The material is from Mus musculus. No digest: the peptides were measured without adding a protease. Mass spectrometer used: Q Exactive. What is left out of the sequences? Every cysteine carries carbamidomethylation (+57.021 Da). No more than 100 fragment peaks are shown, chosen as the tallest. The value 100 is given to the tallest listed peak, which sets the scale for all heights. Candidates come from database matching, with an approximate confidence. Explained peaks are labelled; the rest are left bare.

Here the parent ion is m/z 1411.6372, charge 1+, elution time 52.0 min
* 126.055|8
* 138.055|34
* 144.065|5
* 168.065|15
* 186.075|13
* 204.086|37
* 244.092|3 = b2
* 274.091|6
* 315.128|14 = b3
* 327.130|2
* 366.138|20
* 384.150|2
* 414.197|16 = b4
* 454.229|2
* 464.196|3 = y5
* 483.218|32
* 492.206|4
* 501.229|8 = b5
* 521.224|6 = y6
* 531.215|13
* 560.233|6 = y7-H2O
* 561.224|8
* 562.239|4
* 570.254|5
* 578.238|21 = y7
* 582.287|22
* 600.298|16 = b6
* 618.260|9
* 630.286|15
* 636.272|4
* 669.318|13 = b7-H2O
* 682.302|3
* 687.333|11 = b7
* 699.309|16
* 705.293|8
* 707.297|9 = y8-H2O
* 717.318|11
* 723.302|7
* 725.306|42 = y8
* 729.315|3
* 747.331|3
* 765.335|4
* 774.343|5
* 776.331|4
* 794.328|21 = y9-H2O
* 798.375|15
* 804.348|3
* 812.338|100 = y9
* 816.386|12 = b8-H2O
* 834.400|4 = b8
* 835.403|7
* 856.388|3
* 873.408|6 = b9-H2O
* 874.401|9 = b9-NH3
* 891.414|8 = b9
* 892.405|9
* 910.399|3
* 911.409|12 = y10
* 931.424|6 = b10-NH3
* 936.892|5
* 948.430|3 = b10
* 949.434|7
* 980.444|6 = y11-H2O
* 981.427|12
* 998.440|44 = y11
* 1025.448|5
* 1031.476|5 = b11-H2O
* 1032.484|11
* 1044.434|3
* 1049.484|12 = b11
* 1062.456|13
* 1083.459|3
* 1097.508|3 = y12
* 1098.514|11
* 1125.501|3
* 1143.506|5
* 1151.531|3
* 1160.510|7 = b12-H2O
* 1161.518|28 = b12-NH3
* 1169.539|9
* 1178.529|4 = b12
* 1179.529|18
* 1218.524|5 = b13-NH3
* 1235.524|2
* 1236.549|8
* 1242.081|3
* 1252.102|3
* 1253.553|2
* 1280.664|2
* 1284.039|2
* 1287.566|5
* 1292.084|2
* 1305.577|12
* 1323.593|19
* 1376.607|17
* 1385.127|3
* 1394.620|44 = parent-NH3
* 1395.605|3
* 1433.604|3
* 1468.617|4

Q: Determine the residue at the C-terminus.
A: Alanine, A.

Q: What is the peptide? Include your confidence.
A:
  DQAVSVSFGGTEGSA: 99%